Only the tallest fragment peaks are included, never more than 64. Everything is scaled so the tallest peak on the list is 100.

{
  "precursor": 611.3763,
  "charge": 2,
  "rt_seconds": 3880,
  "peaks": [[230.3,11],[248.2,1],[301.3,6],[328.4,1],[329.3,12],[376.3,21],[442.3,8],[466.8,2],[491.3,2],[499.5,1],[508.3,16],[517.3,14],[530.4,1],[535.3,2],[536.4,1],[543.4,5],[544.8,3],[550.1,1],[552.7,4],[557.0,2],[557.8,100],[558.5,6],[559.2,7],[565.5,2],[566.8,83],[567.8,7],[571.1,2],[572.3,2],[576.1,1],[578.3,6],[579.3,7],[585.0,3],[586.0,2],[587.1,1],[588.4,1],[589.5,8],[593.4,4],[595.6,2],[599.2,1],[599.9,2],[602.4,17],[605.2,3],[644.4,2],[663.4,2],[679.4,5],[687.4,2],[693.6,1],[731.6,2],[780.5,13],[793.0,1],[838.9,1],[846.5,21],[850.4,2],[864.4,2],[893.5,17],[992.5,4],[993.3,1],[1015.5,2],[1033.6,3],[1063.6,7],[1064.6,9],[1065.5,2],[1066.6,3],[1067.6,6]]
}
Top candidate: [+229.1629]-VITTSDK[+229.1629]
How sure: very high
Alternatives: none
Mods: a TMT 6/10/11-plex tag on the N-terminus and a TMT 6/10/11-plex tag on K7 | Formula: C48[13C]8H98N10[15N]2O17 | Theoretical neutral mass: 1220.7382 Da | Explained intensity: 28% | Bonds covered: 6 of 6 | From protein: Nodal modulator 3 (PAPYR_3891, A0ABQ8UQM5) | Protein's organism: Paratrimastix pyriformis | Neutral mass: 1220.738 Da | Residues whose order the peaks leave open: none
Labelled peaks: y1 (376.3) | y2 (491.3) | y3 (578.3) | y4 (679.4) | y5 (780.5) | y6 (893.5) | b1 (329.3) | b2 (442.3) | b3 (543.4) | b4 (644.4) | b6 (846.5) | a1 (301.3) | parent-H2O++ (602.4)

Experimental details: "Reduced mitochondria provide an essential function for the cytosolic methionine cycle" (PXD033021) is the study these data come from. Species sampled: Paratrimastix pyriformis. Conditions of this sample: material: cells; tmt channels: differential centrifugation subcellular fractions (LOPIT). Enzyme: trypsin. MS instrument: Orbitrap Fusion | fragmentation: CID. Expect fragment mass errors of up to 0.5 m/z.